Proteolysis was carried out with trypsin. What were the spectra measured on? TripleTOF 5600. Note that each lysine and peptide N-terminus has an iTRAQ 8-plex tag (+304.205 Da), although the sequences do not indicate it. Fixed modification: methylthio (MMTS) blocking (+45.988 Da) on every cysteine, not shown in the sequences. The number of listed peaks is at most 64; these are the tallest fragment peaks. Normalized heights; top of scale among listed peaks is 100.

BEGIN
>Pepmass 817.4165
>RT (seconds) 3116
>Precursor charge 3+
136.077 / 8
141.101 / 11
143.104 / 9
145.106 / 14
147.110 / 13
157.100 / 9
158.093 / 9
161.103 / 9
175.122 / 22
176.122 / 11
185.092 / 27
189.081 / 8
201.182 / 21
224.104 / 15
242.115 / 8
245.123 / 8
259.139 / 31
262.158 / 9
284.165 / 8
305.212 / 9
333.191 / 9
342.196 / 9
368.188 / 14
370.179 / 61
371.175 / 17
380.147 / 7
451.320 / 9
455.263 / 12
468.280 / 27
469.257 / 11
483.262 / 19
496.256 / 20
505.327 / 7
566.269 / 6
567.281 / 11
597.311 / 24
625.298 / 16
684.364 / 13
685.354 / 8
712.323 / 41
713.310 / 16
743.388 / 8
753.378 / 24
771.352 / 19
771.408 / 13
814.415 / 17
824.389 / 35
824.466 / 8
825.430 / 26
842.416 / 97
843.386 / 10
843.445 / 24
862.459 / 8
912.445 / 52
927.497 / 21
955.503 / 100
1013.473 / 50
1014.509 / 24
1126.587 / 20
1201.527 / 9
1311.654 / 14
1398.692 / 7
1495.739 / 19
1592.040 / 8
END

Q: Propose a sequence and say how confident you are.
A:
1) YESSALPSGQLTSLSEYASR 99%

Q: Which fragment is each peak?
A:
136.077,imm(Y)
158.093,y_1-NH3
185.092,int. PS
224.104,int. PSG-H2O
242.115,int. PSG
245.123,y_2-NH3
305.212,tag ion
333.191,y_3
380.147,int. SEY
468.280,b_1
496.256,y_4
597.311,b_2
625.298,y_5
684.364,b_3
712.323,y_6
753.378,b_4-H2O
842.416,b_5
912.445,y_8
955.503,b_6
1013.473,y_9
1126.587,y_10
1311.654,y_12
1398.692,y_13
1495.739,y_14

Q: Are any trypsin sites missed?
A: Missed cleavages: none.